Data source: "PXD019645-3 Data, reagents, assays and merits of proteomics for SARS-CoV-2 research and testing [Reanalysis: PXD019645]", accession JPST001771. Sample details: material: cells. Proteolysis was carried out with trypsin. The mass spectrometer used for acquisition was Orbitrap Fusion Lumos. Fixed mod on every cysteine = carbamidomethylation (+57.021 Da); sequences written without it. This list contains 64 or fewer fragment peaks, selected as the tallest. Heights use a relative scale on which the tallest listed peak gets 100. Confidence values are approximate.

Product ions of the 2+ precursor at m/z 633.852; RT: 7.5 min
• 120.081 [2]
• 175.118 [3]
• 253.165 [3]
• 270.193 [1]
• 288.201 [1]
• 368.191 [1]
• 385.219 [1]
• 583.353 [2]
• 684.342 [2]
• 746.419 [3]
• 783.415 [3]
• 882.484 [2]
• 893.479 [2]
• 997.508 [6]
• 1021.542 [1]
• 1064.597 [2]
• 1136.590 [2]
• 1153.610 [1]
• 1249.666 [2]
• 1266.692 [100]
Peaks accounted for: 175.118 -> y1, 684.342 -> y5, 783.415 -> y6, 882.484 -> y7, 997.508 -> y8, 1153.610 -> y9, 270.193 -> b2, 385.219 -> b3, 583.353 -> b5, 746.419 -> b6, 893.479 -> b7, 1021.542 -> b8, 1136.590 -> y9-NH3, 253.165 -> b2-NH3, 368.191 -> b3-NH3, 1266.692 -> prec, 120.081 -> immonium F
Sequence: IRDVVYFQAR, almost certain, 99%
Mods: none
Elemental formula: C58H91N17O15
Calculated mass: 1265.6881 Da
Intensity explained: 97%
Bonds covered: 9 of 9
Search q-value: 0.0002
Order taken from the database: none